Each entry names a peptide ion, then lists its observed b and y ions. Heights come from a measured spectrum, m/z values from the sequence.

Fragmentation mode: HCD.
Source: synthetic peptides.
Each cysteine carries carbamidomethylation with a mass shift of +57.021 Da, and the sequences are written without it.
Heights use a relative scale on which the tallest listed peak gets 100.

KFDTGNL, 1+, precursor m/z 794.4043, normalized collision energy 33
391.198 [100] (b3)
663.310 [50] (b6)
549.267 [33] (b5)
492.245 [27] (b4)
276.171 [16] (b2)
404.214 [16] (y4)
666.309 [16] (y6)
246.145 [14] (y2)
303.166 [12] (y3)
519.241 [11] (y5)

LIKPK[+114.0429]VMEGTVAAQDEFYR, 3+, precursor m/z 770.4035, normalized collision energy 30
999.453 [100] (y8)
928.416 [83] (y7)
857.379 [49] (y6)
729.320 [35] (y5)
1098.521 [26] (y9)
614.293 [21] (y4)
227.175 [14] (b2)
175.119 [12] (y1)
924.570 [10] (b7)
485.251 [9] (y3)
977.970 [9] (y16²⁺)
1211.682 [8] (b10)
338.182 [7] (y2)
1042.017 [7] (y17²⁺)
606.344 [6] (b10²⁺)
986.514 [6] (b17²⁺)
1256.591 [6] (y11)
1053.613 [5] (b8)
355.270 [4] (b3)
429.193 [4] (y6²⁺)
691.397 [4] (b12²⁺)
1199.569 [4] (y10)
527.310 [3] (b8²⁺)

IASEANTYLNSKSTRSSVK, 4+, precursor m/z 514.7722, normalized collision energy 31
828.439 [100] (y15²⁺)
603.844 [72] (y11²⁺)
792.921 [60] (y14²⁺)
685.375 [58] (y12²⁺)
185.128 [56] (b2)
547.302 [51] (y10²⁺)
735.899 [47] (y13²⁺)
147.113 [42] (y1)
490.280 [23] (y9²⁺)
892.961 [21] (y16²⁺)
624.653 [19] (y17³⁺)
764.426 [19] (y7)
552.629 [12] (y15³⁺)
648.332 [12] (y18³⁺)
272.160 [7] (b3)
490.935 [7] (y13³⁺)
528.950 [7] (y14³⁺)
936.477 [7] (y17²⁺)
1093.596 [7] (y10)
246.181 [5] (y2)
401.203 [5] (b4)
402.898 [5] (y11³⁺)
546.281 [5] (b15³⁺)
979.553 [5] (y9)
327.189 [2] (y9³⁺)
382.717 [2] (y7²⁺)
446.764 [2] (y8²⁺)
595.643 [2] (y16³⁺)

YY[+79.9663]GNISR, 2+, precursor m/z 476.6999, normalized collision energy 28
546.299 [100] (y5)
789.329 [77] (y6)
407.100 [26] (b2)
262.151 [17] (y2)
175.119 [9] (y1)
375.235 [8] (y3)
489.278 [7] (y4)
578.165 [6] (b4)
464.122 [4] (b3)
691.249 [2] (b5)

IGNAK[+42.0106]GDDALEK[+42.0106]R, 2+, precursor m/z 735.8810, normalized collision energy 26
945.464 [100] (y8)
1115.569 [41] (y9)
526.298 [19] (b5)
1186.606 [19] (y10)
356.193 [18] (b4)
285.156 [16] (b3)
658.388 [15] (y5)
345.224 [14] (y2)
474.267 [14] (y3)
650.828 [13] (y11²⁺)
888.442 [13] (y7)
587.351 [10] (y4)
773.415 [10] (y6)
558.288 [9] (y9²⁺)
593.807 [9] (y10²⁺)
679.339 [9] (y12²⁺)
175.119 [7] (y1)
1357.671 [4] (y12)
698.347 [3] (b7)
813.374 [3] (b8)
884.411 [3] (b9)
171.113 [2] (b2)
583.320 [1] (b6)
997.495 [1] (b10)
1296.643 [1] (b12)

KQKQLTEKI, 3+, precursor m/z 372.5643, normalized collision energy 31
260.197 [100] (y2)
490.287 [65] (y4)
132.102 [46] (y1)
257.161 [42] (b2)
385.256 [23] (b3)
389.239 [23] (y3)
603.371 [15] (y5)
428.748 [12] (b7²⁺)
856.489 [12] (b7)
193.132 [8] (b3²⁺)
513.314 [8] (b4)
731.430 [8] (y6)
626.398 [4] (b5)

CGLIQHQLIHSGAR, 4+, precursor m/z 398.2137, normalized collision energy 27
390.210 [100] (y4)
509.781 [88] (y9²⁺)
420.570 [62] (y11³⁺)
527.268 [60] (y5)
477.272 [54] (y13³⁺)
264.138 [46] (y5²⁺)
331.143 [32] (b3)
340.190 [27] (y9³⁺)
753.437 [24] (y7)
458.265 [23] (y12³⁺)
640.353 [23] (y6)
303.178 [22] (y3)
218.059 [19] (b2)
573.810 [17] (y10²⁺)
441.251 [16] (y8²⁺)
630.352 [16] (y11²⁺)
382.876 [14] (y10³⁺)
419.205 [13] (b7²⁺)
175.119 [12] (y1)
444.228 [11] (b4)
881.495 [11] (y8)
475.747 [10] (b8²⁺)
320.680 [8] (y6²⁺)
950.488 [5] (b8)
355.176 [3] (b6²⁺)
572.286 [3] (b5)
709.345 [3] (b6)
837.404 [3] (b7)
195.608 [2] (y4²⁺)
246.156 [2] (y2)
1018.554 [2] (y9)

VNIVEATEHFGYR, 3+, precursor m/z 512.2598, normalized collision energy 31
214.119 [100] (b2)
604.788 [75] (y10²⁺)
555.254 [67] (y9²⁺)
490.733 [40] (y8²⁺)
679.331 [35] (y5)
1109.501 [35] (y9)
980.458 [33] (y8)
542.272 [32] (y4)
661.330 [29] (y11²⁺)
909.421 [28] (y7)
175.119 [23] (y1)
395.204 [21] (y3)
327.203 [20] (b3)
455.214 [20] (y7²⁺)
808.374 [19] (y6)
340.169 [13] (y5²⁺)
718.352 [13] (y12²⁺)
1208.569 [11] (y10)
404.690 [4] (y6²⁺)
338.182 [3] (y2)